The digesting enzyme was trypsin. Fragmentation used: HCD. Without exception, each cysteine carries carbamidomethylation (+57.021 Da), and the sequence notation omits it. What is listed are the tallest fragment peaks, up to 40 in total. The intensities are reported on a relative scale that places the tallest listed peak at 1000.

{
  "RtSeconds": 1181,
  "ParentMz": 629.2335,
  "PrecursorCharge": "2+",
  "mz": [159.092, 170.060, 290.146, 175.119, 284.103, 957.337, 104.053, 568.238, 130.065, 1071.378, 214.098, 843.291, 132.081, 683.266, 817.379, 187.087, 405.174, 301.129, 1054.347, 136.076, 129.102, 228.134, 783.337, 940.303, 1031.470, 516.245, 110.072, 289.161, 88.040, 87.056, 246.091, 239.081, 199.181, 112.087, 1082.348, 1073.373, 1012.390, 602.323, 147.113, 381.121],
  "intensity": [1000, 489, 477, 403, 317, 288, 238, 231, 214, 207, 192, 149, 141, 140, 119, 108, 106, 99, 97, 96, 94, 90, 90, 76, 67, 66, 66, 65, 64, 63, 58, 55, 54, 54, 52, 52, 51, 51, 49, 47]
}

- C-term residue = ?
  Arginine (R)

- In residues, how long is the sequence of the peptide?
  9 amino acid residues.

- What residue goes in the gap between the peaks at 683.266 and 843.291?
  The observed gap, 160.025, agrees with the residue mass of cysteine (C) with carbamidomethylation, 160.031.

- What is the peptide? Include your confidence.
  WNNCDYDDR (confidence 99%)

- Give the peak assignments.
  159.092 immonium W | 290.146 y(2) | 175.119 y(1) | 284.103 b(2)-NH3 | 957.337 y(7) | 568.238 y(4) | 1071.378 y(8) | 843.291 y(6) | 683.266 y(5) | 405.174 y(3) | 301.129 b(2) | 1054.347 y(8)-NH3 | 136.076 immonium Y | 940.303 y(7)-NH3 | 88.040 immonium D | 87.056 immonium N | 112.087 immonium R-NH3